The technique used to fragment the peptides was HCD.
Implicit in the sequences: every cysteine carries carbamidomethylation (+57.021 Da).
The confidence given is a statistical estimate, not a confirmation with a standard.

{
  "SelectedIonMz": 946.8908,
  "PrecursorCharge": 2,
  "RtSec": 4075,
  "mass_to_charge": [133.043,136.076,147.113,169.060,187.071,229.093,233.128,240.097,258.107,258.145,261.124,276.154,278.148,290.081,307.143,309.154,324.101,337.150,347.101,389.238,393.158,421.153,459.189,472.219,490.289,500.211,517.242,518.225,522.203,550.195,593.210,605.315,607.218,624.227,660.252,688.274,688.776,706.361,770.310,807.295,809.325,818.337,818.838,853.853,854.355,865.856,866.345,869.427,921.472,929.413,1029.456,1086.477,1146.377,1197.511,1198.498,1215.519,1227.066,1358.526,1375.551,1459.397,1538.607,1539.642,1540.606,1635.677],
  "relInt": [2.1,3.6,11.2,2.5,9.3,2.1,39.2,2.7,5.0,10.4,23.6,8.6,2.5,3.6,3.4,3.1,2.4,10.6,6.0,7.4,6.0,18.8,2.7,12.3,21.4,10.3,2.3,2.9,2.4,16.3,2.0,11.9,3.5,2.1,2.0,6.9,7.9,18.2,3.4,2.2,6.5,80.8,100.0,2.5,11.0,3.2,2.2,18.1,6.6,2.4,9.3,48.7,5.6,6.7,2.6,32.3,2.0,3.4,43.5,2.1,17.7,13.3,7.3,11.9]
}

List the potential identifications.
EGAPYCEGCYTDTLEK
Posterior probability: 99%

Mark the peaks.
[(147.11, "y1"), (276.15, "y2"), (389.24, "y3"), (490.29, "y4"), (605.32, "y5"), (706.36, "y6"), (869.43, "y7"), (1029.46, "y8"), (1086.48, "y9"), (1215.52, "y10"), (1375.55, "y11"), (688.27, "y11++"), (1538.61, "y12"), (1635.68, "y13"), (818.34, "y13++"), (853.85, "y14++"), (187.07, "b2"), (258.11, "b3"), (518.23, "b5"), (807.30, "b7"), (258.15, "y2-H2O"), (1197.51, "y10-H2O"), (1198.50, "y10-NH3"), (1358.53, "y11-NH3"), (809.33, "y13-H2O++"), (169.06, "b2-H2O"), (240.10, "b3-H2O"), (337.15, "b4-H2O"), (500.21, "b5-H2O"), (660.25, "b6-H2O"), (233.13, "internal PY-CO"), (261.12, "internal PY"), (290.08, "internal CE"), (324.10, "internal YC"), (347.10, "internal CEG"), (421.15, "internal PYC"), (550.20, "internal PYCE"), (607.22, "internal PYCEG"), (133.04, "immonium C(cam)"), (136.08, "immonium Y"), (688.78, "y11++ iso1"), (818.84, "y13++ iso1")]